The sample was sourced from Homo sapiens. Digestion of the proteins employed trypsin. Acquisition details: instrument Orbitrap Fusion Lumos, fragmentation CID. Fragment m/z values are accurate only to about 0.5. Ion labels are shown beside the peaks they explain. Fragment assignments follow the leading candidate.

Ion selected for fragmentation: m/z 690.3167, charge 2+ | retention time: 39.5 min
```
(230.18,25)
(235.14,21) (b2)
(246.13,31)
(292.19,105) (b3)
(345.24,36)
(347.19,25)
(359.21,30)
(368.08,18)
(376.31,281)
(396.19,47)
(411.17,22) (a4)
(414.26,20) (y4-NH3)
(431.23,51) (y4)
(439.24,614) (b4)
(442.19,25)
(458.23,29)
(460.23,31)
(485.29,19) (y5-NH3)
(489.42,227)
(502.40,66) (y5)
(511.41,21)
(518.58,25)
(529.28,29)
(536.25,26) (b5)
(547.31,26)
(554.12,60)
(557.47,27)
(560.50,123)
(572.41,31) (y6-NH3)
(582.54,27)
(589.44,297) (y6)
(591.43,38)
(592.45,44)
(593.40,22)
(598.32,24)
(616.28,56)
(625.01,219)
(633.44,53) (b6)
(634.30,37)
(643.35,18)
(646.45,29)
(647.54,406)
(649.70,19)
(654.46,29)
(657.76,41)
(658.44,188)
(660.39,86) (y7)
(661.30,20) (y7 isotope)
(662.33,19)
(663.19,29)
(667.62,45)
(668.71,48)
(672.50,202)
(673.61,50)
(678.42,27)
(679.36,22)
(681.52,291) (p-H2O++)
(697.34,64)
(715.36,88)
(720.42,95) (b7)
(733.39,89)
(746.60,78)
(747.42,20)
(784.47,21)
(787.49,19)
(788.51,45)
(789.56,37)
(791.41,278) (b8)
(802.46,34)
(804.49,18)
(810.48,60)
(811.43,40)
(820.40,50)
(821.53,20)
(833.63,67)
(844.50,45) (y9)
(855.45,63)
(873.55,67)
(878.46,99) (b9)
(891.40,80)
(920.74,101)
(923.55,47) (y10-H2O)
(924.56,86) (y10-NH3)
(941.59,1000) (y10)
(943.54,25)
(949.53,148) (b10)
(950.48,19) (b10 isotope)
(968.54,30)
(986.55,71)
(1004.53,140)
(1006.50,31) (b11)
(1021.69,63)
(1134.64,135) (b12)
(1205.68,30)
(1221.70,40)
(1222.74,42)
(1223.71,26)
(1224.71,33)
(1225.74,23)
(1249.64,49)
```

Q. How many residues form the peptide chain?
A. Residues: 14.

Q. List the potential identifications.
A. AYGM[+15.9949]PPSASAGQNL
Est. probability: 99%
Competing matches: none in contention

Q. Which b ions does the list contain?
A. b2, b3, b4, b5, b6, b7, b8, b9, b10, b11 and b12.